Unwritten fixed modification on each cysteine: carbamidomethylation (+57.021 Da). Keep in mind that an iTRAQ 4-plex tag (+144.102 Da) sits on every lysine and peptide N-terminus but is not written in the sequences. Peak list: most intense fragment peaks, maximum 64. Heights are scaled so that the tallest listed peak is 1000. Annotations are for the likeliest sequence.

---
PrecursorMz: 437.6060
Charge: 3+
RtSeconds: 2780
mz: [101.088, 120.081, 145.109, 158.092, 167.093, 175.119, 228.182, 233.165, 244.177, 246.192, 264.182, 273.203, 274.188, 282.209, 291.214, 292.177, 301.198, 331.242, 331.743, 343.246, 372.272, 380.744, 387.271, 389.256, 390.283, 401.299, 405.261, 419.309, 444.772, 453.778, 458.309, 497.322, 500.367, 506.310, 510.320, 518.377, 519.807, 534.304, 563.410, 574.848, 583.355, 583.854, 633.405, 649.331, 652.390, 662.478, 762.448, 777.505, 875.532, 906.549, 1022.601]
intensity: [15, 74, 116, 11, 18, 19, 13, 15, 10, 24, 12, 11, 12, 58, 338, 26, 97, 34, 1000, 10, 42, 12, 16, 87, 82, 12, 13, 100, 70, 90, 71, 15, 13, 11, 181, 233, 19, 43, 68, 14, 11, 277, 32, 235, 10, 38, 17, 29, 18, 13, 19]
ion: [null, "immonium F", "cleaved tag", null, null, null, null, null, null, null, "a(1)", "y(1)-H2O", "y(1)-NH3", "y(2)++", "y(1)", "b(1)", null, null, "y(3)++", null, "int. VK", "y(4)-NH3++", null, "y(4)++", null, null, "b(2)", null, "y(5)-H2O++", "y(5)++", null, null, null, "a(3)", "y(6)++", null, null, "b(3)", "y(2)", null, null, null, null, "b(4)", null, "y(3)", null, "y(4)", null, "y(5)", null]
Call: FLEDVKK
Probability: 99%
Not ruled out: none
Modifications: only the fixed ones | Precursor error: -0.7 ppm | Bonds covered: 6 of 6 | Species: Homo sapiens | Measured neutral mass: 1309.796 Da

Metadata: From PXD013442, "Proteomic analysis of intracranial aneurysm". Derived from Homo sapiens. Sample conditions: material: brain vessel tissue; groups in itraq mix: control and three intracranial aneurysm subgroups (pooled). The protease used was trypsin. Note that the data were acquired on LTQ Orbitrap with HCD fragmentation.